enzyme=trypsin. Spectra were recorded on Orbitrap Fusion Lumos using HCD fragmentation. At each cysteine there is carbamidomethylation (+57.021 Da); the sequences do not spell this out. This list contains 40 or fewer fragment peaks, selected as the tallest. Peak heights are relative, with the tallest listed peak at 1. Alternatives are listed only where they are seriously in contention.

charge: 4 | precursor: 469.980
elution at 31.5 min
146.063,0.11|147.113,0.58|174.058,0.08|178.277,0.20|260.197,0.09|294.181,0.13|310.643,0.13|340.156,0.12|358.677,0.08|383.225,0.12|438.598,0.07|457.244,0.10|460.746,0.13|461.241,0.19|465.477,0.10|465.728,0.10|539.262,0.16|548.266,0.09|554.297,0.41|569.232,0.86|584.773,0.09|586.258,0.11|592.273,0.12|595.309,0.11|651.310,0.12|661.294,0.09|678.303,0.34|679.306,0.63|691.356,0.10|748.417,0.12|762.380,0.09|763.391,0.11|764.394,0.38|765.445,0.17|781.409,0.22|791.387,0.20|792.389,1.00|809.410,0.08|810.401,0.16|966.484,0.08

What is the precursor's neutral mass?
Neutral mass = 4 × (m/z − 1.00728) = 1875.891 Da.

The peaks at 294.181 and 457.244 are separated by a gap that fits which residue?
The gap is 163.063, which matches tyrosine (Y), residue mass 163.063.

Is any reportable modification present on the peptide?
Nope.

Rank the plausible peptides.
1. QERDGPVEFQHPYFK (confident)

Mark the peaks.
| m/z | ion |
|---|---|
| 147.11 | y1 |
| 294.18 | y2 |
| 457.24 | y3 |
| 465.48 | precursor-18^4+ |
| 465.73 | precursor-18^4+ isotope |
| 539.26 | y8-18^2+ |
| 548.27 | y8^2+ |
| 554.30 | y4 |
| 569.23 | b5-17 |
| 584.77 | b10-18^2+ |
| 586.26 | b5 |
| 691.36 | y5 |
| 810.40 | y13^2+ |
| 966.48 | y7 |

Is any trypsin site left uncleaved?
Missed cleavages: 1; C-terminal to R3.